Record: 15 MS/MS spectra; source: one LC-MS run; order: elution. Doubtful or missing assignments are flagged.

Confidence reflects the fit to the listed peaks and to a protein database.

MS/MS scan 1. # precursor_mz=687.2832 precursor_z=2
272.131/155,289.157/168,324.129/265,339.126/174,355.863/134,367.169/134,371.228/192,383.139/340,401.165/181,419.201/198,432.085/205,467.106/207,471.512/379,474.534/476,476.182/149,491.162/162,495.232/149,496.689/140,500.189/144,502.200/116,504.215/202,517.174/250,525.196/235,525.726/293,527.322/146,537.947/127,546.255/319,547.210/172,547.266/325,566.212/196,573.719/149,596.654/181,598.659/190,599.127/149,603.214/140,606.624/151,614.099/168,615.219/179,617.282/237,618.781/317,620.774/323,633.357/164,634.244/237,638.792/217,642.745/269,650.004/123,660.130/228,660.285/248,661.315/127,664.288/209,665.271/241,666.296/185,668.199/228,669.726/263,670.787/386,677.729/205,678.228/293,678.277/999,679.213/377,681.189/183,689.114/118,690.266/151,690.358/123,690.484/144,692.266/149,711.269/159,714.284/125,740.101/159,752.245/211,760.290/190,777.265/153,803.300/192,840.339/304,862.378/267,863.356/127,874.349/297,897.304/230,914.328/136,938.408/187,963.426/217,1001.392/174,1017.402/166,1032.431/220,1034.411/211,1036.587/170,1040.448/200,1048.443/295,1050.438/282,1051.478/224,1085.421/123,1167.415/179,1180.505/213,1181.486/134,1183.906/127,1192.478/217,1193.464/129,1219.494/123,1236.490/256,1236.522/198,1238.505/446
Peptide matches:
* HGESTW[Oxidation]NQENR (65%)
* anything else (35%)
Fragment matches: 272.13 [y2-NH3], 289.16 [y2], 324.13 [b3], 525.73 [y8++], 546.26 [y4], 678.28 [parent-H2O++], 714.28 [b6], 862.38 [y6], 963.43 [y7], 1032.43 [y8-H2O], 1085.42 [b9], 1219.49 [y10-NH3], 1236.52 [y10]

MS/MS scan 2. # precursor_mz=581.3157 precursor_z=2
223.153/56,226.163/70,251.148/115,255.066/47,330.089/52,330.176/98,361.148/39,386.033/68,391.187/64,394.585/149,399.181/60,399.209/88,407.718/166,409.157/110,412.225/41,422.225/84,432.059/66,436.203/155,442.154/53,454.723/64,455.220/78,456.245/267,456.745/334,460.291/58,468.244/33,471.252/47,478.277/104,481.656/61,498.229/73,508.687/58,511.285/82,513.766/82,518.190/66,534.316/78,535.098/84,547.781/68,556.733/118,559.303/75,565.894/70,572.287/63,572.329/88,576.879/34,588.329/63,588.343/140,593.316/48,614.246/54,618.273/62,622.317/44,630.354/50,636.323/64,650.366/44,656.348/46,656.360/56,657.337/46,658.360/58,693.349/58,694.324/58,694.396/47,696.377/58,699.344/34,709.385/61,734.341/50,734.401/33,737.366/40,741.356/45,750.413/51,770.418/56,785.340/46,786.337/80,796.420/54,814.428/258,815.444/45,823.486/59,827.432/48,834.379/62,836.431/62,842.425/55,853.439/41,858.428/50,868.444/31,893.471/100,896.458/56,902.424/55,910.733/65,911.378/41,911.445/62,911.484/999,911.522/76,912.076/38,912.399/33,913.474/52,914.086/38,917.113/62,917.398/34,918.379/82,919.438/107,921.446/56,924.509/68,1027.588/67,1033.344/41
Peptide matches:
* HLPPEQLATR (98%)
Fragment matches: 223.15 [a2], 251.15 [b2], 330.18 [y3-NH3], 399.21 [y7-NH3++], 407.72 [y7++], 456.25 [y8++], 460.29 [y4], 468.24 [internal-PEQL], 588.34 [y5], 796.42 [y7-H2O], 814.43 [y7], 815.44 [b7], 868.44 [b8-H2O], 893.47 [y8-H2O], 911.48 [y8]

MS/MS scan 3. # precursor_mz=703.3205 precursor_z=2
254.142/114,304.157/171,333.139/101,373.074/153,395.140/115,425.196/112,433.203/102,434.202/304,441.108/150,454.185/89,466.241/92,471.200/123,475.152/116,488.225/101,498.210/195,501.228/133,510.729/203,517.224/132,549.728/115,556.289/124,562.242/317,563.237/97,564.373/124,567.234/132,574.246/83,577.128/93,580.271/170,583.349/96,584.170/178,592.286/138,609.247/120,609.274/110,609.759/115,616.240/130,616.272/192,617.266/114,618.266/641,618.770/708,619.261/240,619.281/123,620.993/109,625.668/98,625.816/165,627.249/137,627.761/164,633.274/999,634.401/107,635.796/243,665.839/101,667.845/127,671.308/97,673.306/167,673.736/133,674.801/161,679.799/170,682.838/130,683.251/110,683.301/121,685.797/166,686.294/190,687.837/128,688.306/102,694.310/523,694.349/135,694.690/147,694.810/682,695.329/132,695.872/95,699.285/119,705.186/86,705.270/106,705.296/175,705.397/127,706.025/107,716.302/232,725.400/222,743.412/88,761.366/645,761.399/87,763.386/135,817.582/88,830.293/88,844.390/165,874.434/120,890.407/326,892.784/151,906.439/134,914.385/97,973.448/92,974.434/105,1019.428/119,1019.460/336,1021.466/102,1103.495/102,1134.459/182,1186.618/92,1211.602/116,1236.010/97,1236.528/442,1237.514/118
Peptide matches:
* GLTDEEKAEEER (99%)
Fragment matches: 254.14 [b3-H2O], 304.16 [y2], 433.20 [y3], 498.21 [b5-H2O], 501.23 [y8-H2O++], 562.24 [y4], 609.27 [y10-H2O++], 609.76 [y10-NH3++], 616.24 [y5-NH3], 616.27 [b11++], 618.27 [y10++], 618.77 [y10++ isotope], 627.25 [b6-H2O], 633.27 [y5], 674.80 [y11++], 694.31 [parent-H2O++], 694.81 [parent-NH3++], 761.37 [y6], 844.39 [b8], 890.41 [y7], 973.45 [b9], 1019.46 [y8], 1134.46 [y9]

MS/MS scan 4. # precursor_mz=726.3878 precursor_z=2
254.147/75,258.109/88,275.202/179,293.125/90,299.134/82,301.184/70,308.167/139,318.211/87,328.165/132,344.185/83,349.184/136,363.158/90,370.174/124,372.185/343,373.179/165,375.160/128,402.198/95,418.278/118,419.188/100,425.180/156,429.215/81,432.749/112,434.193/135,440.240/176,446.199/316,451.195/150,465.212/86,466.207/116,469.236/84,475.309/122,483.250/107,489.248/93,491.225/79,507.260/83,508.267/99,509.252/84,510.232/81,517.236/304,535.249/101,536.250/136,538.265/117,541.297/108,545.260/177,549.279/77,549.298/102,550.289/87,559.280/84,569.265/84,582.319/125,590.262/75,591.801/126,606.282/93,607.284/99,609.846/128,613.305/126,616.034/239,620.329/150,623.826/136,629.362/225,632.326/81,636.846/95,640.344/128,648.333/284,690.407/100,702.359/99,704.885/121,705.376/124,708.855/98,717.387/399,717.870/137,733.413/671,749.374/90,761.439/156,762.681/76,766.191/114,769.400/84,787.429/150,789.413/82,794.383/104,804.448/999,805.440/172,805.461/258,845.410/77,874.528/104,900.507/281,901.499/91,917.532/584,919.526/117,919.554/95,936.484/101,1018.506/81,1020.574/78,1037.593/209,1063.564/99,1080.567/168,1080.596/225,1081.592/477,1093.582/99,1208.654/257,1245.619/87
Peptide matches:
* ATAGAYIASQTVK[Carbamyl]K (85%)
* ATAGAYIASQTVKK[Carbamyl] (5%)
Localization is not certain.
Fragment matches for the leading candidate: 301.18 [y2-NH3], 318.21 [y2], 372.19 [b5], 517.24 [b6-H2O], 535.25 [b6], 629.36 [y5-NH3], 640.34 [y12++], 648.33 [b7], 717.39 [parent-H2O++], 717.87 [parent-NH3++], 733.41 [y6], 787.43 [y7-NH3], 804.45 [y7], 900.51 [y8-NH3], 917.53 [y8], 1063.56 [y9-NH3], 1080.60 [y9], 1208.65 [y11]

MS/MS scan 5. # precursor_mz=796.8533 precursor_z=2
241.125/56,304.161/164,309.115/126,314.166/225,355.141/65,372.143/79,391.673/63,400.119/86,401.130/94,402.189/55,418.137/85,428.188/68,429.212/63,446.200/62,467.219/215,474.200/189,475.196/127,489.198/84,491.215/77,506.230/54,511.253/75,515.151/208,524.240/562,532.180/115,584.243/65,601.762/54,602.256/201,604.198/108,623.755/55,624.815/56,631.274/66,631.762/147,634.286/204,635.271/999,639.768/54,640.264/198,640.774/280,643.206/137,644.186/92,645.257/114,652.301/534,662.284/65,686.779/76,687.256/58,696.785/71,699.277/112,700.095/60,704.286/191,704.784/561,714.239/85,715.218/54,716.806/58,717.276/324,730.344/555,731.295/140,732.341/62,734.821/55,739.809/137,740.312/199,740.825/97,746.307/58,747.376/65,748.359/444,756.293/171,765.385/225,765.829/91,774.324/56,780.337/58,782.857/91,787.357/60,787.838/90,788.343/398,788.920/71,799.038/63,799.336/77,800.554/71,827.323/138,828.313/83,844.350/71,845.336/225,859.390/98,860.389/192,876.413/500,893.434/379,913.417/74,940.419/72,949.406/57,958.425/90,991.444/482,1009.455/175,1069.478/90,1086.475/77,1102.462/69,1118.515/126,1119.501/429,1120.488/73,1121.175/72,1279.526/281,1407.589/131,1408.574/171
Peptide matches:
* LAEC[Carbamidomethyl]QDQLQ[Ammonia-loss]GYER (25%)
* LAEC[Carbamidomethyl]QDQ[Ammonia-loss]LQGYER (10%)
* anything else (65%)
Localization is not certain.
Fragment matches for the leading candidate: 304.16 [y2], 314.17 [b3], 418.14 [internal-EC[Carbamidomethyl]Q], 446.20 [a4], 467.22 [y3], 474.20 [b4], 506.23 [y4-H2O], 524.24 [y4], 532.18 [internal-C[Carbamidomethyl]QDQ], 584.24 [b5-H2O], 602.26 [b5], 631.27 [y10-H2O++], 631.76 [y10-NH3++], 635.27 [y5], 640.26 [y10++], 699.28 [b6-H2O], 704.78 [y11++], 717.28 [b6], 730.34 [y6-H2O], 731.30 [y12-H2O++], 740.31 [y12++], 748.36 [y6], 787.84 [parent-H2O++], 788.34 [parent-NH3++], 827.32 [b7-H2O], 828.31 [b7-NH3], 845.34 [b7], 859.39 [y7-NH3], 876.41 [y7], 940.42 [b8-H2O], 958.43 [b8], 991.44 [y8], 1069.48 [b9], 1102.46 [y9-NH3], 1119.50 [y9], 1279.53 [y10], 1408.57 [y11]

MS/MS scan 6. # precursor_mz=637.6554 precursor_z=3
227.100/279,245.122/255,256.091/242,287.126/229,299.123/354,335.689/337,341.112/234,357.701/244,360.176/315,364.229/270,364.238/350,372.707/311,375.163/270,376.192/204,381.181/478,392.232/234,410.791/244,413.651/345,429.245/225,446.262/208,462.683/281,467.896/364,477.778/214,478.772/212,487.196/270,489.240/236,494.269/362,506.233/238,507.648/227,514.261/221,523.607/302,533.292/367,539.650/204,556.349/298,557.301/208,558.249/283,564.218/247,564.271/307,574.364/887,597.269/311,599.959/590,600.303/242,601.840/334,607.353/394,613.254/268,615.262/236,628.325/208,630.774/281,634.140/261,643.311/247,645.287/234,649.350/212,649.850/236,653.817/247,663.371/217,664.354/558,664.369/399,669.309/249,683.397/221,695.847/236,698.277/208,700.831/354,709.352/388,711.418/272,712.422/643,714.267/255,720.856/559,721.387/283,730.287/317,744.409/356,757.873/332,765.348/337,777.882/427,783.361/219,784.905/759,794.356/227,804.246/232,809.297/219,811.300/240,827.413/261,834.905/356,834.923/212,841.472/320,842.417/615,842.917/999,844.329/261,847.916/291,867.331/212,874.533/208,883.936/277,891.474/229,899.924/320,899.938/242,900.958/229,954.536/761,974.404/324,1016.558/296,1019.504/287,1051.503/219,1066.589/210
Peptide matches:
* LNDGGENKEPLHILHPQ (99%)
Fragment matches: 227.10 [y2-NH3], 364.23 [internal-LHI], 372.71 [y6++], 381.18 [y3], 429.25 [y7++], 477.78 [y8++], 494.27 [y4], 523.61 [y14+++], 533.29 [y9-H2O++], 574.36 [internal-PLHIL], 599.96 [y16+++], 607.35 [y5], 663.37 [y11++], 700.83 [b13-NH3++], 709.35 [b13++], 744.41 [y6], 784.91 [y14++], 842.42 [y15++], 842.92 [y15++ isotope], 954.54 [y8]

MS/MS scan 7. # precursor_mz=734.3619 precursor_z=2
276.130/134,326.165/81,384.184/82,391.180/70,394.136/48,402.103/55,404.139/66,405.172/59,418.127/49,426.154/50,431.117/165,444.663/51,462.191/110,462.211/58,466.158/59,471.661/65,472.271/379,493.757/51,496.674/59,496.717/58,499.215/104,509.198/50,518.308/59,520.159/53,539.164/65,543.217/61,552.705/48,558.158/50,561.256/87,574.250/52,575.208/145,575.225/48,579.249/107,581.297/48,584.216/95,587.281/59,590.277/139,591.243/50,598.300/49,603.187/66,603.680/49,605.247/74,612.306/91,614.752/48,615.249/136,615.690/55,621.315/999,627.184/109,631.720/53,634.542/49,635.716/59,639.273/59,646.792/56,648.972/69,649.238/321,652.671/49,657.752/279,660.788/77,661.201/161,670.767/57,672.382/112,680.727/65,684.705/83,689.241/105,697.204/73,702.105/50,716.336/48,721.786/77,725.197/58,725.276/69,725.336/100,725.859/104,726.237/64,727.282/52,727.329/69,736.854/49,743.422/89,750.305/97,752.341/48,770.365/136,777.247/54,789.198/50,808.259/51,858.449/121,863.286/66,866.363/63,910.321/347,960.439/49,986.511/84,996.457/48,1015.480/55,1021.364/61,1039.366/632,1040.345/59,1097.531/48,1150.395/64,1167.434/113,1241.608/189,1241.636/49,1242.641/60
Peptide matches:
* PEPGTQDASIPVEK (80%)
* anything else (20%)
Fragment matches: 326.17 [internal-PVE], 384.18 [internal-PGTQ], 472.27 [y4], 493.76 [y9++], 612.31 [y12-H2O++], 621.32 [y12++], 672.38 [y6], 725.86 [parent-NH3++], 743.42 [y7], 858.45 [y8], 986.51 [y9], 996.46 [b10], 1241.64 [y12], 1242.64 [y12 isotope]

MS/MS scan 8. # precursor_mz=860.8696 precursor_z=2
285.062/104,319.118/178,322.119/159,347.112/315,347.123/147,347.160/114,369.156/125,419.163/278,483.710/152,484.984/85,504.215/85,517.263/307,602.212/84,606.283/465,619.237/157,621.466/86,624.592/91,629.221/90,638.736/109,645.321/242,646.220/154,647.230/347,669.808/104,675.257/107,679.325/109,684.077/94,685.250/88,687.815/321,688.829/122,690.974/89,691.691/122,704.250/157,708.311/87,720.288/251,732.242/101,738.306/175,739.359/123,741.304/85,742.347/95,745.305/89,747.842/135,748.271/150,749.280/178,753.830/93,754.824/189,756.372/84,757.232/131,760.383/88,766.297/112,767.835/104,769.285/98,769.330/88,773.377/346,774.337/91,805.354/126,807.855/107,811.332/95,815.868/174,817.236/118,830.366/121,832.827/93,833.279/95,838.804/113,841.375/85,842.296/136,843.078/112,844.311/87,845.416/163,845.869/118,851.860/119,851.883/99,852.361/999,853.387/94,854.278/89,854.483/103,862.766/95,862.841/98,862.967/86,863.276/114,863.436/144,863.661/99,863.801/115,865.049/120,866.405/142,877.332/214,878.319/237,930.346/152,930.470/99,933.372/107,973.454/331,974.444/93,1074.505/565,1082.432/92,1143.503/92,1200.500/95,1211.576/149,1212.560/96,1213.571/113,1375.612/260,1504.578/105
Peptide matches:
* WC[Carbamidomethyl]YHTEAQQGLDGR (99%)
Fragment matches: 319.12 [a2], 347.11 [b2], 347.16 [y3], 517.26 [y5], 606.28 [y11++], 619.24 [a4], 629.22 [b4-H2O], 645.32 [y6], 647.23 [b4], 687.82 [y12++], 745.31 [b12++], 748.27 [b5], 767.84 [y13++], 773.38 [y7], 851.86 [parent-H2O++], 852.36 [parent-NH3++], 930.35 [b7-H2O], 973.45 [y9], 1074.51 [y10], 1211.58 [y11]

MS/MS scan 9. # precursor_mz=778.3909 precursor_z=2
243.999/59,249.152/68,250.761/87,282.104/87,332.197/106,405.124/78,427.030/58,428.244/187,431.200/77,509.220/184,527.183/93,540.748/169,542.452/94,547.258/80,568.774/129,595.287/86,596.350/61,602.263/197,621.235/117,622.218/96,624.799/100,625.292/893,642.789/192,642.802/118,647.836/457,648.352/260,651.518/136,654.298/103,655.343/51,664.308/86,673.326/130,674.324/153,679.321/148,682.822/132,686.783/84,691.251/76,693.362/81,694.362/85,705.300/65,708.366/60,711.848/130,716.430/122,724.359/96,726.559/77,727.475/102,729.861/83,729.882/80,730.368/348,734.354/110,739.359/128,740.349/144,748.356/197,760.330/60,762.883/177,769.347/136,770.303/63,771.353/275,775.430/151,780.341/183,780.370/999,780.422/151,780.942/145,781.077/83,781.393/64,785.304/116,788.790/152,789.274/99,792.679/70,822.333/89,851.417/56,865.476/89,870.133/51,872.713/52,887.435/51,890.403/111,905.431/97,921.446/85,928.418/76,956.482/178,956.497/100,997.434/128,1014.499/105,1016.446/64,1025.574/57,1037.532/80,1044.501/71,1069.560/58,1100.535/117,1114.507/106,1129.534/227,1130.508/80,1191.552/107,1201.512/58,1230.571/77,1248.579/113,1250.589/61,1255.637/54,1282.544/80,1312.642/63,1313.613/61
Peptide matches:
* PPLPAC[Carbamidomethyl]EYSLPSPK (55%)
* anything else (45%)
Fragment matches: 428.24 [y4], 540.75 [y9++], 624.80 [y11++], 729.86 [y13++], 928.42 [b8], 997.43 [b9-H2O], 1230.57 [y11-H2O], 1248.58 [y11], 1312.64 [b12]

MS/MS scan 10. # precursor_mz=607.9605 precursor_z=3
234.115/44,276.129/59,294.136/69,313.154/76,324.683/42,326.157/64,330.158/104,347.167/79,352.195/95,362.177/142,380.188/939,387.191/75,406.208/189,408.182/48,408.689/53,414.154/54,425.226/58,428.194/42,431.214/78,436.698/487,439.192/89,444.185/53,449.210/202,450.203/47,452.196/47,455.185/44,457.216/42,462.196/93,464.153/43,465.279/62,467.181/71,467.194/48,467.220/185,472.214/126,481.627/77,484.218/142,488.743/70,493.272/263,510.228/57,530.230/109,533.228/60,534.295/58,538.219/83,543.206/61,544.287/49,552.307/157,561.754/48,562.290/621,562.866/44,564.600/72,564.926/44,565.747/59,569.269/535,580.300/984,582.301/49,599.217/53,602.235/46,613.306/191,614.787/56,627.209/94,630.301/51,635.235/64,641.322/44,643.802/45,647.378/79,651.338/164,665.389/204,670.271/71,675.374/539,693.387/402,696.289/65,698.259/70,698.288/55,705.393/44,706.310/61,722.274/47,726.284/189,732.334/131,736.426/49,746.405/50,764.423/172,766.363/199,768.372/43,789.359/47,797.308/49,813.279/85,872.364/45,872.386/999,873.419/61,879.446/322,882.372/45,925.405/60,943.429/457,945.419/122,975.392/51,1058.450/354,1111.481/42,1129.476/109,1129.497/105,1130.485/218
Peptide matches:
* IHEISLADAGT[Dehydrated]YYC[Carbamidomethyl]VK (90%)
Fragment matches: 352.20 [a3], 362.18 [b3-H2O], 380.19 [b3], 406.21 [y3], 408.18 [y6++], 436.70 [y7++], 465.28 [a4], 467.22 [internal-HEIS], 472.21 [y8++], 493.27 [b4], 552.31 [a5], 562.29 [b5-H2O], 569.27 [y4], 580.30 [b5], 665.39 [a6], 675.37 [b6-H2O], 693.39 [b6], 732.33 [y5], 736.43 [a7], 746.41 [b7-H2O], 764.42 [b7], 872.39 [y7], 879.45 [b8], 925.41 [y8-H2O], 943.43 [y8], 1058.45 [y9], 1111.48 [y10-H2O], 1129.50 [y10]

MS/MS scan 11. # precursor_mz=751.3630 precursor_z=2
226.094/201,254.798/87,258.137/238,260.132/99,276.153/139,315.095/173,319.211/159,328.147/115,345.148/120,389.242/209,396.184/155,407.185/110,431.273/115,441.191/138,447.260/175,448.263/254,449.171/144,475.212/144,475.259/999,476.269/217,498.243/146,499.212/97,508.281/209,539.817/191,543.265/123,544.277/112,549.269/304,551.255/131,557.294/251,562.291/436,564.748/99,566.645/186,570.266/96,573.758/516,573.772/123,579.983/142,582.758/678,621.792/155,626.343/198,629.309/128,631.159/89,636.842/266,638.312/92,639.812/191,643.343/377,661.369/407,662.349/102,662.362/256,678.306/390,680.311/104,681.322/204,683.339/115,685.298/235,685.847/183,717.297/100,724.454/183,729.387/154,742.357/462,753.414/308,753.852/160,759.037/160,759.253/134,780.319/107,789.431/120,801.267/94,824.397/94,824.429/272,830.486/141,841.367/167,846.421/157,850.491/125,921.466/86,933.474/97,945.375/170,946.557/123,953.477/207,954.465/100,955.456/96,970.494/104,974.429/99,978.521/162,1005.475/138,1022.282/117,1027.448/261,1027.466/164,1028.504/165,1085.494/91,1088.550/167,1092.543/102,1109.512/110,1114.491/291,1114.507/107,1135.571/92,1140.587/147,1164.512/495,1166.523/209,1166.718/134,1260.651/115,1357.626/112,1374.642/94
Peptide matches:
* [Glu->pyro-Glu]-EILHSVYEC[Carbamidomethyl]IEK (70%)
* anything else (30%)
Fragment matches: 276.15 [y2], 389.24 [y3], 475.26 [b4], 544.28 [b5-H2O], 549.27 [y4], 562.29 [b5], 573.77 [y9-H2O++], 582.76 [y9++], 643.34 [b6-H2O], 661.37 [b6], 678.31 [y5], 742.36 [parent-H2O++], 824.43 [b7], 841.37 [y6], 953.48 [b8], 1027.47 [y8], 1164.51 [y9]

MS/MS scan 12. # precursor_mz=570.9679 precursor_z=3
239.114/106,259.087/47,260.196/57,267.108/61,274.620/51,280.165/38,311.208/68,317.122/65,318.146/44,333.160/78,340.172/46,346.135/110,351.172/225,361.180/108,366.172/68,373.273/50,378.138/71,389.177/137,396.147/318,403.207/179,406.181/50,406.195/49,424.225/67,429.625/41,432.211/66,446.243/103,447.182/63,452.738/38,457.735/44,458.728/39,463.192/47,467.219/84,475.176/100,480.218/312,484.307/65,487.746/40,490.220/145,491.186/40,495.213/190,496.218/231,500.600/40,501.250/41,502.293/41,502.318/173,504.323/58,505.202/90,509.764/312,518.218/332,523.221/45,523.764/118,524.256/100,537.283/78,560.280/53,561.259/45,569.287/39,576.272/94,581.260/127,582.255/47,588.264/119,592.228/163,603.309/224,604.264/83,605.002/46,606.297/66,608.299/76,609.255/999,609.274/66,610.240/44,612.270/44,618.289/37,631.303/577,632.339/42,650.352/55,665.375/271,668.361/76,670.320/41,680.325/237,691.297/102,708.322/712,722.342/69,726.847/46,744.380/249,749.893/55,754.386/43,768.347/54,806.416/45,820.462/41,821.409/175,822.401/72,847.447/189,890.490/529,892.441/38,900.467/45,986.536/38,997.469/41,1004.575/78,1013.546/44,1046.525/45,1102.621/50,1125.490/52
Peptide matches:
* NVHEEVIAT[Dehydrated]AYEIIK (85%)
* anything else (15%)
Fragment matches: 260.20 [y2], 333.16 [b3-H2O], 351.17 [b3], 366.17 [internal-VHE], 373.27 [y3], 378.14 [internal-HEE-H2O], 389.18 [internal-AT[Dehydrated]AY], 396.15 [internal-HEE], 406.20 [internal-YEI], 447.18 [internal-T[Dehydrated]AYE], 463.19 [b4-NH3], 480.22 [b4], 484.31 [y4-H2O], 495.21 [internal-VHEE], 502.29 [y9++], 502.32 [y4], 523.76 [b10++], 581.26 [a5], 592.23 [b5-NH3], 609.26 [b5], 665.38 [y5], 680.33 [a6], 691.30 [b6-NH3], 708.32 [b6], 821.41 [b7], 890.49 [y8], 892.44 [b8], 986.54 [y9-NH3], 1046.53 [b10], 1102.62 [y10]

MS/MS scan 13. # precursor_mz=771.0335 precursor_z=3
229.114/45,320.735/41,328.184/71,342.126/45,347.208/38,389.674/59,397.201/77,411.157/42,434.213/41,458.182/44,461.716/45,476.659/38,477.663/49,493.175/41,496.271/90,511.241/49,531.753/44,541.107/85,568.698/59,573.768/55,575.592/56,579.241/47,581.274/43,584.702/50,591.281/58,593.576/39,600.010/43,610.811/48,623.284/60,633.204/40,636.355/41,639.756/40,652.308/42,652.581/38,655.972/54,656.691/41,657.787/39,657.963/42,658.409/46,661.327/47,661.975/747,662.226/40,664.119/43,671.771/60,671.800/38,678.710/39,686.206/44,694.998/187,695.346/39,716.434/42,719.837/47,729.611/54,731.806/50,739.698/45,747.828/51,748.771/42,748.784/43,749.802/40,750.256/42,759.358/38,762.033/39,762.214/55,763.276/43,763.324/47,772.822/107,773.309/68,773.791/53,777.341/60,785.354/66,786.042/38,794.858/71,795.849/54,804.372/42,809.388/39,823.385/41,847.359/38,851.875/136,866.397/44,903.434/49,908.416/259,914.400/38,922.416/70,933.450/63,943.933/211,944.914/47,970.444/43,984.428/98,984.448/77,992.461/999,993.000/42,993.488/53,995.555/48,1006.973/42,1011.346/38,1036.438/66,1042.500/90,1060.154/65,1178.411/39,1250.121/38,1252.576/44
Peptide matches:
* EVVPALDDLNSHVTC[Carbamidomethyl]SVYHR (90%)
Fragment matches: 229.11 [b2], 328.18 [b3], 397.20 [internal-PALD], 458.18 [internal-DDLN], 496.27 [b5], 511.24 [y8++], 623.28 [y10++], 661.98 [y17+++], 671.80 [y11-NH3++], 695.00 [y18+++], 695.35 [b13++], 785.35 [y13-H2O++], 851.88 [y14++], 908.42 [y15++], 922.42 [y7], 943.93 [y16++], 992.46 [y17++]

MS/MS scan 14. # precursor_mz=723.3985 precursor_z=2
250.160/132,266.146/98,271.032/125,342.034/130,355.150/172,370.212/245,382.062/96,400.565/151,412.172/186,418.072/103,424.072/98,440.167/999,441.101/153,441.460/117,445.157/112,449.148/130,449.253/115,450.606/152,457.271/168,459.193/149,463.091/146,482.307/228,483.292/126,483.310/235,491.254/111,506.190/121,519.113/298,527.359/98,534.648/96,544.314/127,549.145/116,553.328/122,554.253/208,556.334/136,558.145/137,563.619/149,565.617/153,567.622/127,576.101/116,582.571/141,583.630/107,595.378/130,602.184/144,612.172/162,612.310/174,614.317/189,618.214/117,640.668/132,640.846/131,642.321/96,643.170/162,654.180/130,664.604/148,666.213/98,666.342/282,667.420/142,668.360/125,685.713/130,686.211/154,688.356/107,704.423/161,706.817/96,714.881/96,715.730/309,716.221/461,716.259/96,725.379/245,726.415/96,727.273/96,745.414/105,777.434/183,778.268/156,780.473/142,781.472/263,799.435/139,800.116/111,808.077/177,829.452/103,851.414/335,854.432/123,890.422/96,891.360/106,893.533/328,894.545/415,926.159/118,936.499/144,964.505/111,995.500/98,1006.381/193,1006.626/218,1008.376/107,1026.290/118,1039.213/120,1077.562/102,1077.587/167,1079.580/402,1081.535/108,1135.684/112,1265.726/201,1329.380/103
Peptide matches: unknown

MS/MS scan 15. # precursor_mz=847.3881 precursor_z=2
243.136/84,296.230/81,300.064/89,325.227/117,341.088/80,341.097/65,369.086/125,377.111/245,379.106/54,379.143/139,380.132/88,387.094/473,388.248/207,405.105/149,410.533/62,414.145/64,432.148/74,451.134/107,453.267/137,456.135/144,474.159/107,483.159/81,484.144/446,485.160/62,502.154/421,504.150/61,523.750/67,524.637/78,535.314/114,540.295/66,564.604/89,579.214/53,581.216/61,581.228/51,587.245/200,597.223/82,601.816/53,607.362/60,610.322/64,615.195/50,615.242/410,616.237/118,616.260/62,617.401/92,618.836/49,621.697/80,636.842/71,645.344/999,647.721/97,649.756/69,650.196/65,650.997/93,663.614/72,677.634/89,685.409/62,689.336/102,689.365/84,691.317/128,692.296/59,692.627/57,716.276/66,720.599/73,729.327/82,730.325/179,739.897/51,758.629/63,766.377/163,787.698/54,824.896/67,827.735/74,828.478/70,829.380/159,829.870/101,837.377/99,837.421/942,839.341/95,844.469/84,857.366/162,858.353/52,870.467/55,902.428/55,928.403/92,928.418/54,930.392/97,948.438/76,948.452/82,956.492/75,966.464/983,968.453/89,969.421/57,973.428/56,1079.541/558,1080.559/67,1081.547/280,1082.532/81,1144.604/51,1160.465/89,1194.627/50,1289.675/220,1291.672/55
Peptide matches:
* C[Pyro-carbamidomethyl]SSSPLLEAC[Carbamidomethyl]AFLQK (70%)
* anything else (30%)
Fragment matches: 300.06 [b3-H2O], 377.11 [a4], 387.09 [b4-H2O], 388.25 [y3], 405.11 [b4], 432.15 [internal-EAC[Carbamidomethyl]A], 453.27 [internal-PLLE], 474.16 [a5], 484.14 [b5-H2O], 502.15 [b5], 535.31 [y4], 587.25 [a6], 597.22 [b6-H2O], 615.24 [b6], 636.84 [y11-NH3++], 645.34 [y11++], 766.38 [y6], 837.42 [y7], 839.34 [b8-H2O], 857.37 [b8], 928.40 [b9], 948.45 [y8-H2O], 966.46 [y8], 1079.54 [y9], 1289.68 [y11]

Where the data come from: The sample: organism: Macaca fascicularis; material: sperm. enzyme=trypsin. The instrument was timsTOF Pro.